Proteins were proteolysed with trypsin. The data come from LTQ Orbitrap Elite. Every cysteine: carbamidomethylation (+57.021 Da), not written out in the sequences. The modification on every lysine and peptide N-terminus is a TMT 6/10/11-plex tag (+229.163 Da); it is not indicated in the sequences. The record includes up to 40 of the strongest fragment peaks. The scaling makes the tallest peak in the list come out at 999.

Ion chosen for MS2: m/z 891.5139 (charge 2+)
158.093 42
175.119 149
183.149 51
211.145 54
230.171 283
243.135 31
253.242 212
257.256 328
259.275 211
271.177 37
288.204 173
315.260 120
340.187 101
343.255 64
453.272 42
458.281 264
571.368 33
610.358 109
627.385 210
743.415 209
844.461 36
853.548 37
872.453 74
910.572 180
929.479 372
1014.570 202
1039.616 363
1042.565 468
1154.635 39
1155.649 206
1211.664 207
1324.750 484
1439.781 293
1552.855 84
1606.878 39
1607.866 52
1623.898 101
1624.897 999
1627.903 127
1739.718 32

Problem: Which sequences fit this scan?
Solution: IDLGDEGLIPLEIR (99%)

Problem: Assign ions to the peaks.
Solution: 175.12 (y1); 288.20 (y2); 627.39 (y5); 853.55 (y7); 910.57 (y8); 1039.62 (y9); 1154.64 (y10); 1211.66 (y11); 1324.75 (y12); 1439.78 (y13); 343.26 (b1); 458.28 (b2); 571.37 (b3); 743.42 (b5); 872.45 (b6); 929.48 (b7); 1042.57 (b8); 1155.65 (b9); 158.09 (y1-NH3); 271.18 (y2-NH3); 610.36 (y5-NH3); 315.26 (a1); 844.46 (a6); 1014.57 (a8); 183.15 (internal IP-CO); 211.15 (internal IP); 243.14 (internal LE); 340.19 (internal PLE); 453.27 (internal IPLE); 230.17 (cleaved tag)

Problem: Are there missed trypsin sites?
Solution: Zero missed sites.